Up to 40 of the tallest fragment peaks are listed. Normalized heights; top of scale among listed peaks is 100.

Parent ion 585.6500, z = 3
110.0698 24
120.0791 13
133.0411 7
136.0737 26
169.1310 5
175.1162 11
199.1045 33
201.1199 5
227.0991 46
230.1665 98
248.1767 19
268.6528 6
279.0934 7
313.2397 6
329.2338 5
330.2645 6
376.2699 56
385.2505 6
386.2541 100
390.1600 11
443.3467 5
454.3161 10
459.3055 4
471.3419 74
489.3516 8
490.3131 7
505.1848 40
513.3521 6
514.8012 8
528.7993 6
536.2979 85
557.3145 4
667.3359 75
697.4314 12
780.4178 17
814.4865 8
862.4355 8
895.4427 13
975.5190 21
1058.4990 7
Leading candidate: LK(tmt)PEYDIMC(cam)K(tmt), 99%
Formula: C73[13C]8H133N15[15N]2O21S2
Monoisotopic mass: 1753.9512 Da
Error: -13.1 ppm
Explained intensity: 71%
Backbone bonds with an ion: 7 of 9
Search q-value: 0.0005
Species: Mus musculus
Precursor neutral mass: 1753.928 Da
Assigned peaks: 376.2699 -> y1, 536.2979 -> y2, 268.6528 -> y2^2+, 667.3359 -> y3, 780.4178 -> y4, 895.4427 -> y5, 1058.4990 -> y6, 471.3419 -> b2, 697.4314 -> b4, 975.5190 -> b6, 454.3161 -> b2-NH3, 443.3467 -> a2, 199.1045 -> PE-CO internal, 227.0991 -> PE internal, 279.0934 -> YD internal, 390.1600 -> PEY internal, 505.1848 -> PEYD internal, 133.0411 -> imm C(cam), 136.0737 -> imm Y, 230.1665 -> whole tag

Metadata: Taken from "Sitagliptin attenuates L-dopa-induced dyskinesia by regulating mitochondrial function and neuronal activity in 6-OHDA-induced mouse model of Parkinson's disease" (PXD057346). The sample was taken from Mus musculus. Sample details: run type: fraction series; material: striatum; mixed conditions: vehicle + L-dopa and sitagliptin + L-dopa; fraction: fraction 01. Proteins were digested with trypsin. Acquired on Orbitrap Exploris 240 with HCD.